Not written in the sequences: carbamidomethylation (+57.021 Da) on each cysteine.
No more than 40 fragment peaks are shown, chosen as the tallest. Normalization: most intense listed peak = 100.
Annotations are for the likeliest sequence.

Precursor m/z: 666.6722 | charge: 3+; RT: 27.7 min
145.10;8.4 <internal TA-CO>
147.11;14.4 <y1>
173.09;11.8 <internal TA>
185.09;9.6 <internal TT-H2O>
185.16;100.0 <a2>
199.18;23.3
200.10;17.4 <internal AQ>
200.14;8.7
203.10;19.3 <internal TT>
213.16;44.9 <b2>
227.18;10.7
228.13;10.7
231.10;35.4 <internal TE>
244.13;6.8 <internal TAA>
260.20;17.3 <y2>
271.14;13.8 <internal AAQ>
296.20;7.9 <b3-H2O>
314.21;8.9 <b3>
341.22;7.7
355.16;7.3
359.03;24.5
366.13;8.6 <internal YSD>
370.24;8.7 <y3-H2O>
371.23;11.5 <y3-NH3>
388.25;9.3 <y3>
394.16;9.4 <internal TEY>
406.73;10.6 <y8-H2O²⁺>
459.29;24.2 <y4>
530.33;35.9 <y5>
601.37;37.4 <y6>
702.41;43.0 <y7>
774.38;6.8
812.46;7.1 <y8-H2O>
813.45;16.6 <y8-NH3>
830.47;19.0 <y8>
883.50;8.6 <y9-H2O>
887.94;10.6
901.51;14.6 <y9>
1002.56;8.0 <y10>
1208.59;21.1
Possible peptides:
* VITEYSDSTTAQTAAAQLK [0.99]
Mods: none | Molecular formula: C85H140N22O33 | Calculated mass: 1996.9953 Da | Bond coverage: 12 of 18 | Source protein: Cell division coordinator CpoB (cpoB, B6EGK5) | Precursor neutral mass: 1996.995 Da | Order not fixed by the main ion series: V1-I2, E4-T9

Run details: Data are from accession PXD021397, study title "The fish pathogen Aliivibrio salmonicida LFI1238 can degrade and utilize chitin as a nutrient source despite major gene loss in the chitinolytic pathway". The sample originates from Aliivibrio salmonicida LFI1238. Peptides were generated by digestion with trypsin. Spectra were acquired by HCD fragmentation; the instrument was Q Exactive.